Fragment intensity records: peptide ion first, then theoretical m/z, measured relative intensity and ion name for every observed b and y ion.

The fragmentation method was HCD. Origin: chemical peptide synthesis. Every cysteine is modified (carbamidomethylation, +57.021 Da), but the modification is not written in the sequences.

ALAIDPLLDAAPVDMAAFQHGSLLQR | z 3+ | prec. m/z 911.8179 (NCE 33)
175.119;132 [y1]
185.128;1000 [b2]
256.166;137 [b3]
303.178;87 [y2]
369.250;132 [b4]
405.733;57 [y7 2+]
416.262;92 [y3]
469.762;10 [y8 2+]
484.277;297 [b5]
529.346;47 [y4]
543.296;31 [y9 2+]
578.815;27 [y10 2+]
581.329;299 [b6]
614.333;36 [y11 2+]
616.378;70 [y5]
673.399;293 [y6]
679.854;92 [y12 2+]
694.413;114 [b7]
737.367;83 [y13 2+]
786.901;14 [y14 2+]
807.497;48 [b8]
810.458;292 [y7]
835.428;799 [y15 2+]
870.946;248 [y16 2+]
906.465;205 [y17 2+]
922.524;21 [b9]
938.517;155 [y8]
963.978;252 [y18 2+]
993.562;16 [b10]
1020.520;200 [y19 2+]
1064.599;18 [b11]
1077.062;42 [y20 2+]
1085.585;168 [y9]
1125.589;267 [y21 2+]
1156.622;151 [y10]
1183.102;46 [y22 2+]
1227.659;129 [y11]
1358.700;128 [y12]
1375.747;8 [b14]
1473.727;90 [y13]
1572.795;26 [y14]
1669.848;398 [y15]
1740.885;55 [y16]
1811.922;18 [y17]
1926.949;18 [y18]

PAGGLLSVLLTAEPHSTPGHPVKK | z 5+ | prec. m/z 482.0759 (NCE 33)
147.113;169 [y1]
169.097;113 [b2]
226.119;117 [b3]
275.208;226 [y2]
283.140;254 [b4]
381.735;96 [y7 2+]
395.556;196 [y11 3+]
396.224;750 [b5]
462.249;119 [y13 3+]
471.329;505 [y4]
495.932;199 [y14 3+]
509.308;362 [b6]
533.626;52 [y15 3+]
544.304;242 [y10 2+]
592.830;963 [y11 2+]
596.340;425 [b7]
657.352;103 [y12 2+]
692.870;310 [y13 2+]
695.409;161 [b8]
743.394;1000 [y14 2+]
762.462;265 [y7]
799.936;205 [y15 2+]
863.510;114 [y8]
950.542;276 [y9]
1184.653;91 [y11]

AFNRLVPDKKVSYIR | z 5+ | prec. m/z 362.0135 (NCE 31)
175.119;476 [y1]
219.113;38 [b2]
245.132;50 [b4 2+]
288.203;405 [y2]
369.217;286 [y9 3+]
383.235;96 [y6 2+]
447.282;504 [y7 2+]
451.266;320 [y3]
489.257;78 [b4]
504.795;236 [y8 2+]
529.982;49 [y13 3+]
538.298;837 [y4]
553.322;781 [y9 2+]
585.343;14 [b10 2+]
637.367;1000 [y5]
701.409;26 [b6]
765.462;587 [y6]
893.557;140 [y7]
1008.584;117 [y8]

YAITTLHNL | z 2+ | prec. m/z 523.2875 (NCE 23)
132.102;94 [y1]
235.108;961 [b2]
246.145;33 [y2]
348.192;183 [b3]
383.204;123 [y3]
406.237;183 [y7 2+]
449.239;71 [b4]
457.740;31 [b8 2+]
496.288;104 [y4]
550.287;17 [b5]
597.336;302 [y5]
698.383;985 [y6]
811.467;1000 [y7]
882.504;268 [y8]
914.473;33 [b8]

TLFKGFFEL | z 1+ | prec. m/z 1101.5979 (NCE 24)
215.139;277 [b2]
362.207;402 [b3]
490.302;357 [b4]
547.324;328 [b5]
694.392;1000 [b6]
740.398;655 [y6]
841.461;726 [b7]
887.466;292 [y7]
970.503;428 [b8]

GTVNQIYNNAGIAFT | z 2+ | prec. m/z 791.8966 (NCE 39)
120.066;313 [y1]
159.076;232 [b2]
267.134;1000 [y2]
338.171;63 [y3]
372.188;333 [b4]
500.246;394 [b5]
613.330;235 [b6]
1132.538;95 [b11]

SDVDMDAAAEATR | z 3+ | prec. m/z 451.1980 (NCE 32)
175.119;717 [y1]
203.066;278 [b2]
274.145;101 [y5 2+]
302.135;122 [b3]
347.204;738 [y3]
417.162;319 [b4]
476.246;895 [y4]
547.283;1000 [y5]
618.321;326 [y6]
663.229;299 [b6]
689.358;140 [y7]
734.266;236 [b7]
804.385;197 [y8]

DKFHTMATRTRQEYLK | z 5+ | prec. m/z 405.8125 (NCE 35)
147.113;1000 [y1]
244.129;125 [b2]
260.197;184 [y2]
264.632;143 [b4 2+]
315.156;65 [b5 2+]
391.198;95 [b3]
397.198;236 [b10 3+]
416.195;18 [b7 2+]
418.735;18 [y6 2+]
422.570;127 [y10 3+]
449.231;33 [b11 3+]
466.250;347 [y11 3+]
469.259;69 [y7 2+]
499.933;383 [y12 3+]
528.257;92 [b4]
534.932;127 [b13 3+]
545.619;167 [y13 3+]
547.309;41 [y8 2+]
552.303;59 [y4]
633.352;125 [y10 2+]
698.872;80 [y11 2+]
749.396;108 [y12 2+]

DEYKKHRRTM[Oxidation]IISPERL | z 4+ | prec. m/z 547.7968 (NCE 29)
132.102;98 [y1]
245.077;157 [b2]
257.653;79 [y4 2+]
288.203;37 [y2]
301.169;30 [y5 2+]
417.246;23 [y3]
454.563;23 [b10 3+]
492.258;69 [b11 3+]
508.952;100 [y12 3+]
514.298;253 [y4]
529.952;164 [b12 3+]
538.294;81 [y9 2+]
551.651;132 [y13 3+]
558.963;113 [b13 3+]
594.349;236 [y14 3+]
601.330;300 [y5]
634.328;36 [b15 3+]
648.703;1000 [y15 3+]
737.883;40 [b11 2+]
794.425;17 [b12 2+]
837.941;22 [b13 2+]

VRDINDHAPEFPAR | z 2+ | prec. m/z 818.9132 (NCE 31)
175.119;161 [y1]
256.177;45 [b2]
343.209;54 [y3]
371.204;82 [b3]
425.712;13 [b7 2+]
461.230;15 [b8 2+]
462.738;12 [y8 2+]
490.277;307 [y4]
574.278;53 [b10 2+]
598.331;32 [b5]
633.815;42 [y11 2+]
647.812;39 [b11 2+]
691.328;26 [y12 2+]
696.339;38 [b12 2+]
713.358;1000 [b6]
716.373;158 [y6]
731.857;36 [b13 2+]
787.410;104 [y7]
850.417;62 [b7]
921.454;101 [b8]
924.469;890 [y8]
1039.496;30 [y9]
1147.549;192 [b10]
1153.538;27 [y10]
1266.623;72 [y11]
1294.617;75 [b11]
1381.650;80 [y12]
1462.707;51 [b13]

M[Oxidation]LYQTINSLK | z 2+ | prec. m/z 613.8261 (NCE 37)
147.113;465 [y1]
260.197;291 [y2]
261.127;1000 [b2]
347.229;525 [y3]
424.190;636 [b3]
461.272;949 [y4]
552.249;21 [b4]
574.356;433 [y5]
653.296;26 [b5]
675.404;795 [y6]
803.462;452 [y7]
966.525;644 [y8]
1079.609;77 [y9]

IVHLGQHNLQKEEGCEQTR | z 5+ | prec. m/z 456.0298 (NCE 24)
175.119;229 [y1]
213.160;105 [b2]
276.167;905 [y2]
350.219;228 [b3]
393.224;114 [b7 2+]
404.225;1000 [y3]
450.246;293 [b8 2+]
506.788;85 [b9 2+]
528.615;312 [b14 3+]
533.268;467 [y4]
570.817;231 [b10 2+]
581.958;291 [b15 3+]
624.972;247 [b16 3+]

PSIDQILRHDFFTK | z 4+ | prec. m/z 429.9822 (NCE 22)
147.113;64 [y1]
185.092;70 [b2]
248.160;74 [y2]
271.652;16 [y4 2+]
298.176;27 [b3]
329.166;46 [y5 2+]
354.201;74 [b9 3+]
355.194;27 [y8 3+]
392.544;243 [b10 3+]
395.229;216 [y3]
397.695;11 [y6 2+]
413.203;215 [b4]
435.575;123 [y10 3+]
441.567;122 [b11 3+]
462.269;41 [b8 2+]
473.917;64 [y11 3+]
475.746;113 [y7 2+]
490.589;39 [b12 3+]
511.612;241 [y12 3+]
524.272;100 [b13 3+]
530.799;72 [b9 2+]
532.288;1000 [y8 2+]
540.623;658 [y13 3+]
542.297;140 [y4]
588.312;167 [b10 2+]
588.830;342 [y9 2+]
652.859;69 [y10 2+]
654.346;24 [b6]
657.324;60 [y5]
661.846;83 [b11 2+]
710.373;395 [y11 2+]
735.380;41 [b12 2+]
766.915;15 [y12 2+]
794.383;9 [y6]
923.531;12 [b8]

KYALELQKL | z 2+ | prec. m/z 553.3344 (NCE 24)
132.102;65 [y1]
260.197;403 [y2]
292.166;143 [b2]
363.203;71 [b3]
388.255;67 [y3]
476.287;135 [b4]
487.787;145 [b8 2+]
501.340;146 [y4]
605.329;213 [b5]
630.382;170 [y5]
718.413;265 [b6]
743.466;143 [y6]
814.503;629 [y7]
846.472;954 [b7]
974.567;133 [b8]
977.567;1000 [y8]